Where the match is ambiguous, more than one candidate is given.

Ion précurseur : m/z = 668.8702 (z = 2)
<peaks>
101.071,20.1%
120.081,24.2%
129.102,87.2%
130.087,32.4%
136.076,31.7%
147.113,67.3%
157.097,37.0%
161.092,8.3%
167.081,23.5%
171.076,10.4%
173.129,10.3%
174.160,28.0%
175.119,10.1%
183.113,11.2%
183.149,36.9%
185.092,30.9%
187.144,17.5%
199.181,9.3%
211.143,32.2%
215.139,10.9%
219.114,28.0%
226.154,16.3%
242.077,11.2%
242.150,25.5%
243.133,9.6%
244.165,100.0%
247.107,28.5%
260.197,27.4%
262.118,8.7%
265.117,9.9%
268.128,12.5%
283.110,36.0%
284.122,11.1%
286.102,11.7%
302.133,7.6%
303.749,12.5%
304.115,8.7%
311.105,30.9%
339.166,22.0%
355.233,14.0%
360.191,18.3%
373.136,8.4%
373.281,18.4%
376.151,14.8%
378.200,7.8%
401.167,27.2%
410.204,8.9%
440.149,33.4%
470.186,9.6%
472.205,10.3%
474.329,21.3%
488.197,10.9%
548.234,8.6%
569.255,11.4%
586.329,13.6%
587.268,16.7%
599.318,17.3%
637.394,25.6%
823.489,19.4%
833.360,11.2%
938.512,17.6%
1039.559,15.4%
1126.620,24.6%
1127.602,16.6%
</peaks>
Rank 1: LPSTDSVYTLLK (firm)
Modifications: none; Elemental formula: C61H101N13O20; Share of listed intensity explained: 42%; Backbone bonds with an ion: 9 of 11; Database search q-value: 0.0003
Fragment annotation: {"129.102": "y1-H2O", "130.087": "y1-NH3", "136.076": "Y immonium", "147.113": "y1", "183.149": "a2", "211.143": "b2", "260.197": "y2", "284.122": "internal DSV-H2O", "286.102": "internal STD-H2O", "302.133": "internal DSV", "304.115": "internal STD", "360.191": "internal YTL-H2O", "373.281": "y3", "378.200": "internal YTL", "401.167": "internal PSTD", "474.329": "y4", "488.197": "internal PSTDS", "587.268": "internal PSTDSV", "637.394": "y5", "823.489": "y7", "938.512": "y8", "1039.559": "y9", "1126.620": "y10"}

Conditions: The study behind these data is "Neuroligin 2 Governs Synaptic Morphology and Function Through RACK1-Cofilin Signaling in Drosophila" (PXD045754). Sample species: Drosophila melanogaster. Experimental condition: extract: affinity pull-down. Digestion: trypsin. MS/MS on Q Exactive, fragmentation by HCD.